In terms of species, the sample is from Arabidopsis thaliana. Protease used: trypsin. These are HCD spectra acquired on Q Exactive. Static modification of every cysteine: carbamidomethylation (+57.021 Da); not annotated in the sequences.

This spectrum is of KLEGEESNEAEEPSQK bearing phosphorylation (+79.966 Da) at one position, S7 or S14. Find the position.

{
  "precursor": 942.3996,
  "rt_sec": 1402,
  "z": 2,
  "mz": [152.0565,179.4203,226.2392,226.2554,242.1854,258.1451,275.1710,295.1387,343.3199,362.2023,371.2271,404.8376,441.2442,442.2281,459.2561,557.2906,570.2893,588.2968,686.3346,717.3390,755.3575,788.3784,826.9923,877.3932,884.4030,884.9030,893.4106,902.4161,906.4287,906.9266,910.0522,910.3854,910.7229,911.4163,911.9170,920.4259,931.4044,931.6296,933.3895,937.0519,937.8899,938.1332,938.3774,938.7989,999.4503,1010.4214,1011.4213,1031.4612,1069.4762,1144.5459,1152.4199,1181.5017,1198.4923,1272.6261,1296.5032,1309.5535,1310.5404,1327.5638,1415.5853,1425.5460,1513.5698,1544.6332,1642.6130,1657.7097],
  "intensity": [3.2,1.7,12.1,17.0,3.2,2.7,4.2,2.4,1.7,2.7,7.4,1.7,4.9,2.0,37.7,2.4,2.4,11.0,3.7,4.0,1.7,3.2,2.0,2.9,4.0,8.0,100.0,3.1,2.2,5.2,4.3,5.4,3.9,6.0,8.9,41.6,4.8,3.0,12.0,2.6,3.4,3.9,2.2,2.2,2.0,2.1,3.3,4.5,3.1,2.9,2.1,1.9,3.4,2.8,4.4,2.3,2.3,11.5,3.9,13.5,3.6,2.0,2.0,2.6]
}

site: S7 | peptide: KLEGEES(+79.97)NEAEEPSQK. The fragment evidence, y4 at 459.2561, y5 at 588.2968 and b12 at 1425.5460, agrees with S7 but not with S14.

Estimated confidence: probable
Labelled peaks: 242.1854 [b2], 258.1451 [y2-NH3], 275.1710 [y2], 362.2023 [y3], 371.2271 [b3], 441.2442 [y4-H2O], 442.2281 [y4-NH3], 459.2561 [y4], 557.2906 [b5], 570.2893 [y5-H2O], 588.2968 [y5], 686.3346 [b6], 717.3390 [y6], 755.3575 [b7-H3PO4], 788.3784 [y7], 893.4106 [precursor-H3PO4^2+], 933.3895 [precursor-H2O^2+], 1031.4612 [y9], 1069.4762 [b10-H3PO4], 1296.5032 [b11], 1327.5638 [b12-H3PO4], 1415.5853 [y13-H3PO4], 1425.5460 [b12], 1513.5698 [y13], 1544.6332 [y14-H3PO4], 1642.6130 [y14], 1657.7097 [y15-H3PO4]